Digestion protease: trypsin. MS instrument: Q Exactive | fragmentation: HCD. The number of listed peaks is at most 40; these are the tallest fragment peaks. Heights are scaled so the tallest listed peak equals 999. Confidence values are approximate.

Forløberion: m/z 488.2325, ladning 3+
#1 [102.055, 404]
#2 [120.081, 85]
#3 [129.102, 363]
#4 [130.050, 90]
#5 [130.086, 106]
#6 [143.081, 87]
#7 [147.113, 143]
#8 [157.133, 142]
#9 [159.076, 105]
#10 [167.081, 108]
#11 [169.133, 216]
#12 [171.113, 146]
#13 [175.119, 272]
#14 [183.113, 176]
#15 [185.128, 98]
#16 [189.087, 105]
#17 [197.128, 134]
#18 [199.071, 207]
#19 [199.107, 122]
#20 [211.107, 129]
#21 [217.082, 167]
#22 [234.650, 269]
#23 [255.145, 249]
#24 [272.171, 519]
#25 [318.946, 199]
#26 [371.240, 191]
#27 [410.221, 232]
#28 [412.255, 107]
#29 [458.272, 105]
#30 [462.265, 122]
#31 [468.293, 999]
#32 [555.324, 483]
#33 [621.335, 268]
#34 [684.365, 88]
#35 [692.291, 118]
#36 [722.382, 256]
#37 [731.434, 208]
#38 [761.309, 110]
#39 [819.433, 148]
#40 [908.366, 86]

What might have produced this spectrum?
{"KMDTSESESPVPR": "very strong, 99%"}

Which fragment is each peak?
175.12 = y1 | 272.17 = y2 | 371.24 = y3 | 468.29 = y4 | 234.65 = y4++ | 555.32 = y5 | 684.37 = y6 | 692.29 = b6 | 908.37 = b8 | 255.15 = y2-NH3 | 761.31 = b7-H2O | 169.13 = internal PV-CO | 189.09 = internal TS | 197.13 = internal PV | 199.07 = internal DT-H2O | 217.08 = internal DT | 102.06 = imm(E)